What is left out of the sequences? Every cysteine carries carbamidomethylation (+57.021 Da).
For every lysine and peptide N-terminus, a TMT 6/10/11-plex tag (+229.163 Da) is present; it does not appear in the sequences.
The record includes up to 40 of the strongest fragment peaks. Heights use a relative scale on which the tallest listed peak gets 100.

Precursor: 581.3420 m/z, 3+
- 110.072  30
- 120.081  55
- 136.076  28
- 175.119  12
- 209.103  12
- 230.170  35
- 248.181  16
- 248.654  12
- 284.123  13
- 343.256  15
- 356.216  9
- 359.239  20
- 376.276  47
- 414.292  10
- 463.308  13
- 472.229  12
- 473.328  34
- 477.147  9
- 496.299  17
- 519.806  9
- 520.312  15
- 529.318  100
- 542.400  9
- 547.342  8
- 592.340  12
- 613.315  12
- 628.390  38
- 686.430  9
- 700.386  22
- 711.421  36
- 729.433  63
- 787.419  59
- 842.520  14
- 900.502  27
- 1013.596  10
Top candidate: IADVTLLSGFHALR - 99%
Chemical formula: C77[13C]4H133N20[15N]O21; Theoretical neutral mass: 1741.0089 Da; Error: -2.7 ppm; Cleavages seen: 11 of 13; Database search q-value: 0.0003; Specificity: one end was not made by the enzyme
Labelled peaks: H immonium 110.072, F immonium 120.081, y1+ 175.119, HA internal 209.103, tag ion 230.170, y4++ 248.654, b1+ 343.256, y3+ 359.239, b2+ 414.292, y4+ 496.299, b3+ 529.318, b4+ 628.390, y6+ 700.386, b5-H2O+ 711.421, b5+ 729.433, y7+ 787.419, b6+ 842.520, y8+ 900.502, y9+ 1013.596

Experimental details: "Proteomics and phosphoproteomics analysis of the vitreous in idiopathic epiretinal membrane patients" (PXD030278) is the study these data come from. Sampled organism(s): Homo sapiens. The study characterizes the vitreous proteome and phosphoproteome of patients with idiopathic epiretinal membrane, compared with patients with idiopathic macular hole as controls, to find fibrosis-related biomarkers and therapeutic targets. Samples were TMT-labelled and pooled, with parallel reaction monitoring used for verification. The sample: material: vitreous humor. Peptides were produced with trypsin as the protease. How were the spectra acquired? On Orbitrap Exploris 480, using HCD.